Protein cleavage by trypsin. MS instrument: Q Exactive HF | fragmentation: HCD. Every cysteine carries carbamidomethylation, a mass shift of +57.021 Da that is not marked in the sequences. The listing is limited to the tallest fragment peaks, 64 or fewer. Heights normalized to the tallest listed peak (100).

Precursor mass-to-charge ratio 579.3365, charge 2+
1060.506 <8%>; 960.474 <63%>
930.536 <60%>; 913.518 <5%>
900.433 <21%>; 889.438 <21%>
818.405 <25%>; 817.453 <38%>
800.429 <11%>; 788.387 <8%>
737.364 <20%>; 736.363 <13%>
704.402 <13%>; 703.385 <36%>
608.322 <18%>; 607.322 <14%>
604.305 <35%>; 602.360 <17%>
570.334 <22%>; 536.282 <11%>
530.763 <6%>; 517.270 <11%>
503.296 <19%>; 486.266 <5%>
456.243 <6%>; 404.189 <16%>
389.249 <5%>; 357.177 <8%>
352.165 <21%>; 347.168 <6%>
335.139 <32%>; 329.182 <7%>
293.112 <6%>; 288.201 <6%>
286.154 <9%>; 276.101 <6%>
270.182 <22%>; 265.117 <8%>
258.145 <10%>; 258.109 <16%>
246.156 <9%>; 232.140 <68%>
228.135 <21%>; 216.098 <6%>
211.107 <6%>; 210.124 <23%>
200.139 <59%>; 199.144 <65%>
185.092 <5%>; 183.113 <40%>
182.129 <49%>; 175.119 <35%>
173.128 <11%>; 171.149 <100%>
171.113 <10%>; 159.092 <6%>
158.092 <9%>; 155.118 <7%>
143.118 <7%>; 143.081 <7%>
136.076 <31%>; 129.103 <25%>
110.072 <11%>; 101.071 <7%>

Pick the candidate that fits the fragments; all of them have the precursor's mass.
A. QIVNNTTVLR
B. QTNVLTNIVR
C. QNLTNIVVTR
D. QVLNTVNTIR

D, namely QVLNTVNTIR.

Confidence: 99%
Fragment assignments: 101.071 = a1; 158.092 = y1-17; 175.119 = y1; 200.139 = a2; 210.124 = b2-18; 211.107 = b2-17; 228.135 = b2; 288.201 = y2; 329.182 = int. LNT; 389.249 = y3; 486.266 = y4-17; 503.296 = y4; 570.334 = prec-18(2+); 602.360 = y5; 800.429 = y7-17; 817.453 = y7; 913.518 = y8-17; 930.536 = y8
Looks chimeric with: SGLYEAPTYR (2+), giving 258.145 = b3; 536.282 = y4; 607.322 = y5; 736.363 = y6